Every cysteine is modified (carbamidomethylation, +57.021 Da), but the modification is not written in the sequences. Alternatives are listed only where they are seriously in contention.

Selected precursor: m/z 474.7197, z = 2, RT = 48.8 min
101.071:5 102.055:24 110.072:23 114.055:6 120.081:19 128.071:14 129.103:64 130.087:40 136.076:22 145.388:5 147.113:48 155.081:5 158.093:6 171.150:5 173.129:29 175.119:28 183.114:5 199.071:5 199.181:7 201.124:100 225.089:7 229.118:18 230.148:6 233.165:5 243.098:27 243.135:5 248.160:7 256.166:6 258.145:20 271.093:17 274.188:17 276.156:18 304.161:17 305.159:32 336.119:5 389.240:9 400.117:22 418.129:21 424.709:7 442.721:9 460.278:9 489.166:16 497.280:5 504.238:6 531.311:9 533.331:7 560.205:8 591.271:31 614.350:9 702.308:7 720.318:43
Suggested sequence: (+26)-EDM(ox)AALEK - 90%
Precursor mass error: -2.3 ppm
Matched intensity: 44%
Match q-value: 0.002
Measured neutral mass: 947.425 Da
Fragment matches:
147.113 → y(1)
276.156 → y(2)
389.240 → y(3)
460.278 → y(4)
531.311 → y(5)
271.093 → b(2)
418.129 → b(3)
489.166 → b(4)
560.205 → b(5)
129.103 → y(1)-H2O
130.087 → y(1)-NH3
258.145 → y(2)-H2O
614.350 → y(6)-CH4SO
400.117 → b(3)-H2O
128.071 → a(1)
243.098 → a(2)
442.721 → precursor-CH4SO(2+)
256.166 → int(AAL)
102.055 → immonium E

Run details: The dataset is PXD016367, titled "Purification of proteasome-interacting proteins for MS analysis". Source species: Homo sapiens. Recorded for this sample: strain: HCT116; material: cells; genotype: PSMD6-EGFP-3xFLAG knock-in (homozygous); treatment: formaldehyde cross-linking 0.2%; extract: anti-FLAG pull-down, FLAG peptide elution. enzyme=trypsin. These are HCD spectra acquired on Q Exactive.